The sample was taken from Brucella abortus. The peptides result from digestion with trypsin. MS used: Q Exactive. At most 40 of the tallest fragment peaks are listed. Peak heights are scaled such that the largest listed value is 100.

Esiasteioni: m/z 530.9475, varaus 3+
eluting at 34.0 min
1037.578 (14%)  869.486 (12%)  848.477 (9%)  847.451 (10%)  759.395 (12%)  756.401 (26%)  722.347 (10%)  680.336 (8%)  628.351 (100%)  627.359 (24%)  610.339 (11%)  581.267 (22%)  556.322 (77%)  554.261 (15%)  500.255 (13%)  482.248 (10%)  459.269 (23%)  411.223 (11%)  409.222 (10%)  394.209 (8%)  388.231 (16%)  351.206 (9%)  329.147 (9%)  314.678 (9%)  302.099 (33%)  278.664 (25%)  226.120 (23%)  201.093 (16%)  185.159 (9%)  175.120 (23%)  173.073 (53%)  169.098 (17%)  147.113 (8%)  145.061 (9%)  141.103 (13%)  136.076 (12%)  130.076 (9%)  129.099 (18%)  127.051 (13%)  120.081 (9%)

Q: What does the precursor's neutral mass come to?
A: It is 1589.821 Da, since (m/z − 1.00728) × 3 gives that value.

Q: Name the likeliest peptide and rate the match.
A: AEQPQPAIEAPAAAAR - almost certain

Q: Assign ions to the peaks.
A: 175.120 -> y1; 278.664 -> y6^2; 329.147 -> b3; 388.231 -> y4; 394.209 -> int PQPA; 411.223 -> int PAIE; 459.269 -> y5; 554.261 -> b5; 556.322 -> y6; 610.339 -> y7-NH3; 627.359 -> y7; 722.347 -> b7; 756.401 -> y8; 869.486 -> y9; 1037.578 -> y11

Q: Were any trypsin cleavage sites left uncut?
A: No.

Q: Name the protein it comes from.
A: DUF4167 domain-containing protein (BruAb1_1844, Q57B26), residues 181 to 196.

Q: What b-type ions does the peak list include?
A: b3, b5 and b7.

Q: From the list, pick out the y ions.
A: y1, y4, y5, y6, y7, y8, y9 and y11.